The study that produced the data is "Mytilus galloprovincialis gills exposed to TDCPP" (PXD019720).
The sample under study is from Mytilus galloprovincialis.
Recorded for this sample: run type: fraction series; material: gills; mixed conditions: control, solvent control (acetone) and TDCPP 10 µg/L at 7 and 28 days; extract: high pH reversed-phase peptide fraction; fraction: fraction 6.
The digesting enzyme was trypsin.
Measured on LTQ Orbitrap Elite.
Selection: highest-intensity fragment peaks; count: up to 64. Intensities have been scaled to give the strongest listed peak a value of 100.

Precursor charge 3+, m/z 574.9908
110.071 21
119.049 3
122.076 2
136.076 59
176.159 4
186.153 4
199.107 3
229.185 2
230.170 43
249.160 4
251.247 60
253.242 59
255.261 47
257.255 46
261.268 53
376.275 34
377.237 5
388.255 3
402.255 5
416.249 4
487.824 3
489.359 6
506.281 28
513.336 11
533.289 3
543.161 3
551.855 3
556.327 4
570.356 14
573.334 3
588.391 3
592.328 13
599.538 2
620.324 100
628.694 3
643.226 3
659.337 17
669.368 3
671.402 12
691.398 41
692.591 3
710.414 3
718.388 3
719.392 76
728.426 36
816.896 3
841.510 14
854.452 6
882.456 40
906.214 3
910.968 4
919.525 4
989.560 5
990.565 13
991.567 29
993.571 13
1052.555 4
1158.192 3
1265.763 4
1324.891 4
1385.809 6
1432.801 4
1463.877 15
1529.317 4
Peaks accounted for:
110.07,imm H
136.08,imm Y
230.17,cleaved tag
376.28,y1
377.24,b1
506.28,b2
513.34,y2
570.36,y3
592.33,a3
620.32,b3
671.40,y4
691.40,a4
710.41,y5-H2O
719.39,b4
728.43,y5
841.51,y6
882.46,b5
1052.56,b7
Candidate: (tmt)-FENVYIGTGHK(tmt)
Certainty: 99%
Molecular formula: C74[13C]8H125N17[15N]2O21 | Precursor error: -0.0 ppm | Explained intensity: 54% | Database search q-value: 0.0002 | From protein: Radial spoke head protein 4A (MGAL_10B056313, A0A8B6FT60) | Location: 456-466 | Species: Mytilus galloprovincialis | Order not shown by the fragments: none